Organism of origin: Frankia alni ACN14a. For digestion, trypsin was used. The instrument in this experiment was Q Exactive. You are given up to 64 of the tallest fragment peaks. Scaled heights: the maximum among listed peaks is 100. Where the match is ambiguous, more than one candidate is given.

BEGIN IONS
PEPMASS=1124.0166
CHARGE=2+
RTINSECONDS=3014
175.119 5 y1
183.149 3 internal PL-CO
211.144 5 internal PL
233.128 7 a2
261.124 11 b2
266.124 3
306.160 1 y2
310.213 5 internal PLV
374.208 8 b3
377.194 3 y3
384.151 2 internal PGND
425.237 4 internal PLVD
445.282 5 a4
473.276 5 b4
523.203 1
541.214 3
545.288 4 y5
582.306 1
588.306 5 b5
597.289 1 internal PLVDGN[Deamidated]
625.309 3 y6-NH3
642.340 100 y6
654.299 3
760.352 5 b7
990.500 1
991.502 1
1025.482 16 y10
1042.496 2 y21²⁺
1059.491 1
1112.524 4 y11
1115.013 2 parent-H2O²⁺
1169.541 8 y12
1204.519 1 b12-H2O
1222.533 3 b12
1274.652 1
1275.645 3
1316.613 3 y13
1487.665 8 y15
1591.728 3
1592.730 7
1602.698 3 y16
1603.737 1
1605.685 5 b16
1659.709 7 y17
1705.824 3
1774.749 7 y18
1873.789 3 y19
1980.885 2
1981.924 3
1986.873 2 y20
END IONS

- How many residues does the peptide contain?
  Residue count: 22.

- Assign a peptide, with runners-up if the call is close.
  {"YPLVDGN[Deamidated]GNFGSPGNDPPAAMR": "almost certain, 99%"}

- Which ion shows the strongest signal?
  At m/z 642.340: y6, corresponding to the last 6 residues (PPAAMR), charge 1+.